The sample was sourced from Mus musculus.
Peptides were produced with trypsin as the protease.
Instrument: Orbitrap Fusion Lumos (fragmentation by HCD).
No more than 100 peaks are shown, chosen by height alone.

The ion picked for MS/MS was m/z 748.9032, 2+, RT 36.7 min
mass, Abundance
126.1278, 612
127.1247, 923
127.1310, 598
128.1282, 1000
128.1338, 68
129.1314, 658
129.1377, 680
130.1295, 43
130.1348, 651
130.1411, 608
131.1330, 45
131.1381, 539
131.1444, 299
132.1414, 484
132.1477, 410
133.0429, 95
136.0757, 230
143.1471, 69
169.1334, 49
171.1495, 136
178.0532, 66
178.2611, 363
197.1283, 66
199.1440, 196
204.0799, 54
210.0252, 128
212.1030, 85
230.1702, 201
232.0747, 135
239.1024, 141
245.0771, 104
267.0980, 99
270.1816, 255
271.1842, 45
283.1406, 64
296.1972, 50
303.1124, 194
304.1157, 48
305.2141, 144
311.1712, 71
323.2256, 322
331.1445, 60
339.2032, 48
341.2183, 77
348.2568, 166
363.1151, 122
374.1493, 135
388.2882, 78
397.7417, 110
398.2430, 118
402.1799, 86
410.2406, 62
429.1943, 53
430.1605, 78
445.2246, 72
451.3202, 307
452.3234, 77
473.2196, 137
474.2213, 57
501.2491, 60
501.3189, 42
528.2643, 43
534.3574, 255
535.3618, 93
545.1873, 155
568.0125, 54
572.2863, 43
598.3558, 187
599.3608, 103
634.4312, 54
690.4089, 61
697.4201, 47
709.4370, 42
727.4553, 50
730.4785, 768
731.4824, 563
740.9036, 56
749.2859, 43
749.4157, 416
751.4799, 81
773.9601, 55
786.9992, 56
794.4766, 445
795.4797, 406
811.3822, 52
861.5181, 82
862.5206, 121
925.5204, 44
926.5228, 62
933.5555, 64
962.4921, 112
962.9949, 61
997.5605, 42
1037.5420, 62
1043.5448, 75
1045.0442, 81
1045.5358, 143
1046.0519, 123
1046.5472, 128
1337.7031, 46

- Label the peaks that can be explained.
  451.3202 [y1+ +K[TMTpro]] | 598.3558 [y2+ +M[Oxidation]] | 697.4201 [y3+ +V] | 794.4766 [y4+ +P] | 925.5204 [y5+ +M] | 199.1440 [b2+ +VV] | 270.1816 [b3+ +A] | 341.2183 [b4+ +A] | 501.2491 [b5+ +C[Carbamidomethyl]] | 572.2863 [b6+ +A] | 534.3574 [y2-CH4SO+] | 730.4785 [y4-CH4SO+] | 861.5181 [y5-CH4SO+] | 171.1495 [a2+] | 133.0429 [immonium C(cam)] | 305.2141 [tag ion] | 126.1278 [reporter ion] | 127.1247 [reporter ion] | 127.1310 [reporter ion] | 128.1282 [reporter ion] | 128.1338 [reporter ion] | 129.1314 [reporter ion] | 129.1377 [reporter ion] | 130.1295 [reporter ion] | 130.1348 [reporter ion] | 130.1411 [reporter ion] | 131.1330 [reporter ion] | 131.1381 [reporter ion] | 131.1444 [reporter ion] | 132.1414 [reporter ion] | 132.1477 [reporter ion] | 271.1842 [b3+ isotope] | 452.3234 [y1+ isotope] | 535.3618 [y2-CH4SO+ isotope] | 599.3608 [y2+ isotope] | 731.4824 [y4-CH4SO+ isotope] | 795.4797 [y4+ isotope]

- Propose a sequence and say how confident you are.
  VVAAC[Carbamidomethyl]AMPVM[Oxidation]K[TMTpro]
Reliability: secure

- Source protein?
  NADH-ubiquinone oxidoreductase 75 kDa subunit, mitochondrial (Ndufs1, Q91VD9), residues 88 to 98.

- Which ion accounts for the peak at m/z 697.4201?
  Peak m/z 697.4201 -> y3+: the last 3 residues (VMK), charge 1+.